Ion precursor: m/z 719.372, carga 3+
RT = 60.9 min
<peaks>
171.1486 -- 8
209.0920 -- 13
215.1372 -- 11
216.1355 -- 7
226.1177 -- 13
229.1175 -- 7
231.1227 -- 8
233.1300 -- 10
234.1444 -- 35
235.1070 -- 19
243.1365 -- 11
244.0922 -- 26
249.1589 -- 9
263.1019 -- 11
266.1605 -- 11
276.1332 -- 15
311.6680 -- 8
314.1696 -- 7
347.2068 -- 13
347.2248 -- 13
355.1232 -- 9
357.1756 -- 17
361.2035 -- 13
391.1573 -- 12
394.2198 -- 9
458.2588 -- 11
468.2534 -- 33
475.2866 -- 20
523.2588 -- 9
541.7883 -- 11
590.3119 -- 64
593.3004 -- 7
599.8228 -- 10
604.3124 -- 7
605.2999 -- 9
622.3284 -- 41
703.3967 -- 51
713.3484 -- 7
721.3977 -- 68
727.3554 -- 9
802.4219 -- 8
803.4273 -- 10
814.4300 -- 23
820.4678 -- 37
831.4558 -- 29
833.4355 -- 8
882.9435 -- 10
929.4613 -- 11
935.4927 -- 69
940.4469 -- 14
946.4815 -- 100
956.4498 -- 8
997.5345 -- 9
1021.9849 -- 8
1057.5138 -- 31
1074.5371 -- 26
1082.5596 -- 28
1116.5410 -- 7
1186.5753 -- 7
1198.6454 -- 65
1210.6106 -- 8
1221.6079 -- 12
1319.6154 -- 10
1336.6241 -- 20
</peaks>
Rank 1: KHQEVVVDFQDQIDQLSK
Reliability: very high
Formula: C94H150N26O32
Cleavages seen: 15 of 17
Taxon: Nasonia vitripennis
Stretches of unproven order: K1-H2, S17-K18
Ions assigned:
<peaks>
171.1486 -- 8 "none"
209.0920 -- 13 "none"
215.1372 -- 11 "none"
216.1355 -- 7 "y2-H2O"
226.1177 -- 13 "none"
229.1175 -- 7 "int EV"
231.1227 -- 8 "none"
233.1300 -- 10 "none"
234.1444 -- 35 "y2"
235.1070 -- 19 "int DF-CO"
243.1365 -- 11 "none"
244.0922 -- 26 "int QD"
249.1589 -- 9 "none"
263.1019 -- 11 "int DF"
266.1605 -- 11 "b2"
276.1332 -- 15 "int FQ"
311.6680 -- 8 "b5++"
314.1696 -- 7 "int VVD"
347.2068 -- 13 "none"
347.2248 -- 13 "y3"
355.1232 -- 9 "none"
357.1756 -- 17 "int QEV"
361.2035 -- 13 "b6++"
391.1573 -- 12 "int DFQ"
394.2198 -- 9 "b3"
458.2588 -- 11 "y4-NH3"
468.2534 -- 33 "b8++"
475.2866 -- 20 "y4"
523.2588 -- 9 "b4"
541.7883 -- 11 "b9++"
590.3119 -- 64 "y5"
593.3004 -- 7 "none"
599.8228 -- 10 "none"
604.3124 -- 7 "b5-H2O"
605.2999 -- 9 "b5-NH3"
622.3284 -- 41 "b5"
703.3967 -- 51 "y6"
713.3484 -- 7 "none"
721.3977 -- 68 "b6"
727.3554 -- 9 "b12++"
802.4219 -- 8 "none"
803.4273 -- 10 "none"
814.4300 -- 23 "y7-NH3"
820.4678 -- 37 "b7"
831.4558 -- 29 "y7"
833.4355 -- 8 "none"
882.9435 -- 10 "none"
929.4613 -- 11 "y8-NH3"
935.4927 -- 69 "b8"
940.4469 -- 14 "none"
946.4815 -- 100 "y8"
956.4498 -- 8 "none"
997.5345 -- 9 "none"
1021.9849 -- 8 "none"
1057.5138 -- 31 "y9-NH3"
1074.5371 -- 26 "y9"
1082.5596 -- 28 "b9"
1116.5410 -- 7 "none"
1186.5753 -- 7 "none"
1198.6454 -- 65 "none"
1210.6106 -- 8 "b10"
1221.6079 -- 12 "y10"
1319.6154 -- 10 "y11-NH3"
1336.6241 -- 20 "y11"
</peaks>

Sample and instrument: Source species: Nasonia vitripennis. For digestion, trypsin was used. Recorded on Q Exactive HF.